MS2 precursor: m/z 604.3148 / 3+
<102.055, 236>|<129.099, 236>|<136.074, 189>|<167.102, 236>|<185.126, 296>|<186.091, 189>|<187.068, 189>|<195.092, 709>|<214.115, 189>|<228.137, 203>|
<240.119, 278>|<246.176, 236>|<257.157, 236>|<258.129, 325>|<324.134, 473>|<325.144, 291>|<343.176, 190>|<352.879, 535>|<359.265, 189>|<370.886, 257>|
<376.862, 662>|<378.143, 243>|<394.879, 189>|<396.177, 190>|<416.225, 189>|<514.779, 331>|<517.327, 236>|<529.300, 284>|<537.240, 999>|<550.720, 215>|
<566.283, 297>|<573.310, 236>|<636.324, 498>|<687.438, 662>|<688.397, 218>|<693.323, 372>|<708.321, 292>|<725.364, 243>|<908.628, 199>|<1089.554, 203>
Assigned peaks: 102.055 is immonium E, 324.134 is b3, 359.265 is y3, 517.327 is y5, 537.240 is b5, 687.438 is y7, 693.323 is b7
Peptide: GHEVNVGEQSSGLSALVK (strong)
Mods: none
Molecular formula: C76H127N23O28
Calculated mass: 1809.9221 Da
Precursor error: +0.3 ppm
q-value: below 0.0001
Organism: Corynebacterium glutamicum
Residues the ladder does not order: G1-E3, V4-N5, V6-G7, E8-S11, G12-L13, S14-A15, L16-K18

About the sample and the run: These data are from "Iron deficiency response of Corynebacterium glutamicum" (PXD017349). Taxonomy: Corynebacterium glutamicum ATCC 13032. Experimental condition: strain: ATCC 13032; genotype: wild type; material: cells; medium: glucose minimal medium; time: late exponential phase; treatment: regular iron; dose: 36 µM iron. Digestion of the proteins employed trypsin. The instrument in this experiment was TripleTOF 6600.